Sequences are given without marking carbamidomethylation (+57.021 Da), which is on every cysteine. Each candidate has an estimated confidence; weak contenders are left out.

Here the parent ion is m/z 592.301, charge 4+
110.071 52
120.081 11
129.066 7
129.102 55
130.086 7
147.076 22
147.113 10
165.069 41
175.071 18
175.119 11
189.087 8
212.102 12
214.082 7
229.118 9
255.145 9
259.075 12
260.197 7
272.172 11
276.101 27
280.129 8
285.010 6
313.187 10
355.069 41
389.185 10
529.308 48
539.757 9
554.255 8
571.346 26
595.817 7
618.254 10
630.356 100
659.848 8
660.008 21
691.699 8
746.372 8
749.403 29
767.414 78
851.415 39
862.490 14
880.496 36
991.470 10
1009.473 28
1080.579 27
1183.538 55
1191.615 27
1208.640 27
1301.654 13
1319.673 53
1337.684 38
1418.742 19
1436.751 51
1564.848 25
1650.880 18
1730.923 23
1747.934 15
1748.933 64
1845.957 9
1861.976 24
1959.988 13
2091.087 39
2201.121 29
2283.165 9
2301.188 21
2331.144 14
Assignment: M[Oxidation]QLDNPSKVQ[Deamidated]QAELHTGSLPR
Match probability: 0.80
Other possibilities: M[Oxidation]QLDNPSKVQQAELHTGSLPR at M+1, probability 0.05; M[Oxidation]QLDNPSKVQQ[Deamidated]AELHTGSLPR, probability 0.05; M[Oxidation]QLDN[Deamidated]PSKVQQAELHTGSLPR, probability 0.05
Taxon: Homo sapiens
Matched peaks (first sequence): 110.071 immonium H; 175.119 y1+; 212.102 b2-CH4SO+; 229.118 internal LD; 255.145 y2-NH3+; 259.075 b2-NH3+; 272.172 y2+; 276.101 b2+; 313.187 internal PSK; 389.185 b3+; 529.308 y5+; 554.255 b5-CH4SO+; 595.817 y11-H2O++; 618.254 b5+; 630.356 y6+; 660.008 y18+++; 749.403 y7-H2O+; 767.414 y7+; 862.490 y8-H2O+; 880.496 y8+; 991.470 b18++; 1080.579 y10+; 1191.615 y11-NH3+; 1208.640 y11+; 1319.673 y12-H2O+; 1337.684 y12+; 1418.742 y13-H2O+; 1436.751 y13+; 1564.848 y14+; 1730.923 y16-H2O+; 1748.933 y16+; 1845.957 y17-NH3+; 1959.988 y18-H2O+; 2091.087 y19+; 2201.121 y20-H2O+

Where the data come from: Organism: Homo sapiens. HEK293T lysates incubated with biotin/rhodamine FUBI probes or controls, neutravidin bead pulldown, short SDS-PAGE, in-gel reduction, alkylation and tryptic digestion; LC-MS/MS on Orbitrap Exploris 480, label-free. Enzymatic digestion was performed using trypsin. The spectra were recorded on Orbitrap Exploris 480. Note that fragments of known charge are reported as if singly charged.